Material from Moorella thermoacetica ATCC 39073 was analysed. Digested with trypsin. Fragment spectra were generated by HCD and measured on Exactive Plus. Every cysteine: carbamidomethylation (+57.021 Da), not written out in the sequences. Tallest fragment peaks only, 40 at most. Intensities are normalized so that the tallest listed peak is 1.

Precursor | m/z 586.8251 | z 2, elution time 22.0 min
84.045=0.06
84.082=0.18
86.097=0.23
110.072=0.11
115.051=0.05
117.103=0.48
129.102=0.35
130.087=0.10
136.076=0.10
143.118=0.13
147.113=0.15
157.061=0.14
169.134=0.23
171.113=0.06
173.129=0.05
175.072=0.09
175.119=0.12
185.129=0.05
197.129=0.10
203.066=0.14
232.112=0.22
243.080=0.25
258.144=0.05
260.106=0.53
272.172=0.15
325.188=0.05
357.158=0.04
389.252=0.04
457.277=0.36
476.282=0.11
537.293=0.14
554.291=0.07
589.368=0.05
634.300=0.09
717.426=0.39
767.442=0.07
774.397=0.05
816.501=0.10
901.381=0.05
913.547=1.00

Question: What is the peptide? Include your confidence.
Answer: VCPVGAISGGKK
Match confidence: high, 99%

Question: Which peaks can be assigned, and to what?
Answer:
147.11,y1+
389.25,y4+
476.28,y5+
589.37,y6+
717.43,y8+
816.50,y9+
913.55,y10+
457.28,y10++
537.29,y11++
260.11,b2+
357.16,b3+
129.10,y1-H2O+
130.09,y1-NH3+
232.11,a2+
115.05,int(GG)
169.13,int(PV-CO)
185.13,int(AI)
197.13,int(PV)
258.14,int(ISG)
325.19,int(PVGA)
84.08,immonium K-NH3
86.10,immonium L/I